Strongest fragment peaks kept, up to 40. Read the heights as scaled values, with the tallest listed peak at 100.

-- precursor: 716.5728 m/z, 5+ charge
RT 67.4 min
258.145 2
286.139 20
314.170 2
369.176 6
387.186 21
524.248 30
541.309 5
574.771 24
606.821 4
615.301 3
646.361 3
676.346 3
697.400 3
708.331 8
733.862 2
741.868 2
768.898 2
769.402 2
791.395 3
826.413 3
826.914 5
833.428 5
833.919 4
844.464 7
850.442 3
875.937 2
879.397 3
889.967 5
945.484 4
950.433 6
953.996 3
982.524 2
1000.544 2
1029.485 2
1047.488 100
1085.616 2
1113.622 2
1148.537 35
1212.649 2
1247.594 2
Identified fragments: 541.309 [y5] | 606.821 [y11++] | 676.346 [b11++] | 741.868 [b12++] | 791.395 [b13++] | 826.914 [b14++] | 850.442 [y15++] | 1212.649 [y11]
Leading candidate: LEEERHTLITEMVALNPDFKPPADYKPPATR
Probability correct: 60%
Measured neutral mass: 3577.828 Da

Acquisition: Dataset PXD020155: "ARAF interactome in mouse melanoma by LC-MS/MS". Sample from Mus musculus. Experimental condition: strain: NRAS-mutated mouse melanoma cells; material: cultured melanoma cells; medium: HAM F-12 with 10% fetal bovine serum; extract: anti-ARAF immunoprecipitation, on-bead tryptic digest. Proteolysis: trypsin. Fragmentation was carried out by HCD, with Q Exactive HF-X as the instrument.